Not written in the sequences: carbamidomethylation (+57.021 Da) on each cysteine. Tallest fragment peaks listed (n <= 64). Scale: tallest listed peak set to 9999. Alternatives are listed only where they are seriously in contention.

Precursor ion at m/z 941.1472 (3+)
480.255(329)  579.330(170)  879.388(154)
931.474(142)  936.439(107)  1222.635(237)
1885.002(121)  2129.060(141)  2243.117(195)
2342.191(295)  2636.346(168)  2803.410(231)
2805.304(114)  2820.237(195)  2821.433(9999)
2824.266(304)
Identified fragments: 480.255 = b5; 579.330 = b6; 936.439 = b10; 2129.060 = y20; 2243.117 = y21; 2342.191 = y22; 2821.433 = precursor
Top candidate: VSGHVVNAGDGQHEHPTQALLDALSIR
Match probability: 60%
Alternative assignments: n/a
Neutral mass: 2820.420 Da

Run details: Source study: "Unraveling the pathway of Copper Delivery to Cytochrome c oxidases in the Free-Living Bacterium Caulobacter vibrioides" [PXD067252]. Biological source: Caulobacter vibrioides NA1000. Sample details: strain: NA1000; material: whole cells. Protease for the digest: trypsin. Mass spectrometer: timsTOF Pro.